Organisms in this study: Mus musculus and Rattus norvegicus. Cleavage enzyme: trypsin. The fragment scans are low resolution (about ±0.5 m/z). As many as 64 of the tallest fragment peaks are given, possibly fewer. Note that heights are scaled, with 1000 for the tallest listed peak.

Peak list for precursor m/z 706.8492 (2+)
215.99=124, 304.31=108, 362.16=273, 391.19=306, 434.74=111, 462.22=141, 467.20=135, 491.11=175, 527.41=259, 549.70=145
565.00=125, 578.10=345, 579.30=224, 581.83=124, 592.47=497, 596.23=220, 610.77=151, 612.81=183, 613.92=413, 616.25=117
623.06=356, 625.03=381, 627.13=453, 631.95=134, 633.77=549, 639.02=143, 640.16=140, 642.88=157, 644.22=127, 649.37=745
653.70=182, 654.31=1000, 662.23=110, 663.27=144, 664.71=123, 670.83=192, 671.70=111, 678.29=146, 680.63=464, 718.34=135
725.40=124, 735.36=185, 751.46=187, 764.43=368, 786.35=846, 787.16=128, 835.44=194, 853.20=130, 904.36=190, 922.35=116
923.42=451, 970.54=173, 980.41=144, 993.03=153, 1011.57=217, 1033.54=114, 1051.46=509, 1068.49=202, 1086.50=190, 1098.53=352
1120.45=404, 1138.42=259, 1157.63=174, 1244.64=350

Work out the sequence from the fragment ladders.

The neutral mass of the precursor (m/z 706.8492, 2+) is 1411.684 Da.

y series (read from the C-terminus; start 19.018, water plus a proton):
y? 362.16: +343.14 = a gap (residues unknown)
y? 491.11: +128.95 = E
y? 578.10: +86.99 = S
y? 649.37: +71.27 = A
y? 786.35: +136.98 = H
y? 923.42: +137.07 = H
y? 1086.50: +163.08 = Y
y? 1157.63: +71.13 = A
y? 1244.64: +87.01 = S
From the final y ion to the whole peptide (MH+): 168.05 = maybe A + P; order not shown

Beginning at a proton (1.007), read the b ions from the N-terminus:
b? 627.13: +626.12 = a gap (residues unknown)
b? 764.43: +137.30 = H
b? 835.44: +71.01 = A
b? 922.35: +86.91 = S
b? 1051.46: +129.11 = E
b? 1138.42: +86.96 = S
Remainder from the last b ion to MH+ minus water: 256.26 = perhaps K/Q + K/Q

That gives <gap 168.05>SAYHHASES<gap 256.26>; these steps do not settle the rest.

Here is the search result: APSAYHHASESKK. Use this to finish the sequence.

168.05 = AP (calculated 168.090)
256.26 = KK (calculated 256.190)
Whole peptide: calculated 1411.684 Da, measured 1411.684.

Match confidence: almost certain, 99%
Annotation:
ion	m/z
y3	362.16
a5 or y8^2	462.22
y4	491.11
y5	578.10
y11^2	623.06
b6	627.13
b12^2	633.77
y6	649.37
b7	764.43
y7	786.35
y7 M+1	787.16
b8	835.44
b9-H2O	904.36
b9	922.35
y8	923.42
b10-H2O	1033.54
b10	1051.46
y9-H2O	1068.49
y9	1086.50
b11-H2O	1120.45
b11	1138.42
y10	1157.63
y11	1244.64